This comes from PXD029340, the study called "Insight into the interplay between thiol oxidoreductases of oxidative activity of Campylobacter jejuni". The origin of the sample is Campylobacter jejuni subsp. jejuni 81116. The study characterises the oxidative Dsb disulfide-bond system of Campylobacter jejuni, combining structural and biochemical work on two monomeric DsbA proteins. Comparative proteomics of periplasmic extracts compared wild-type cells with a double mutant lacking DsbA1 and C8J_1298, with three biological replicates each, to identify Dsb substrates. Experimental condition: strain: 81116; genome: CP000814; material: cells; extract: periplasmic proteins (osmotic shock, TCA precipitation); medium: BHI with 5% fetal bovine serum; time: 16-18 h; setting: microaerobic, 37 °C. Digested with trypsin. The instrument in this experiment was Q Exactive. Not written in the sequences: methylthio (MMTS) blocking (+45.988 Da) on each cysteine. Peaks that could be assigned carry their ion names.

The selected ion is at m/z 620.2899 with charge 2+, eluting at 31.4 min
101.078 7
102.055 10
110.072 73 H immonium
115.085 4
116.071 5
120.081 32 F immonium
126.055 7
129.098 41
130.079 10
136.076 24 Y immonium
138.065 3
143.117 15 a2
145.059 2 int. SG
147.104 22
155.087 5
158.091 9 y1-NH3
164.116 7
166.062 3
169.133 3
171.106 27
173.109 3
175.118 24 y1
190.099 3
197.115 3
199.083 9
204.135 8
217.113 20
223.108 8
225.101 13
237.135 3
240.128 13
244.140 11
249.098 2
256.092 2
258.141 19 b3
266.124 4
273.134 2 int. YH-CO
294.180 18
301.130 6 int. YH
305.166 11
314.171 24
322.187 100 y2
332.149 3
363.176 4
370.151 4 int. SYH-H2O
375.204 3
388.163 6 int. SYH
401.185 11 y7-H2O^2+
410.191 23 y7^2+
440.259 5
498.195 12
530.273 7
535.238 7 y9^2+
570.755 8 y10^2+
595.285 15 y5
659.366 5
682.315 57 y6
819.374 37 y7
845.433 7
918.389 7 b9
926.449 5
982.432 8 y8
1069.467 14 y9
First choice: VASYHSGTDFR
Probability: 0.99
PTMs: none
Elemental formula: C54H78N16O18
Precursor mass error: -2.2 ppm
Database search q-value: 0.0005
Observed mass: 1238.565 Da
Residues whose order the peaks leave open: G7-D9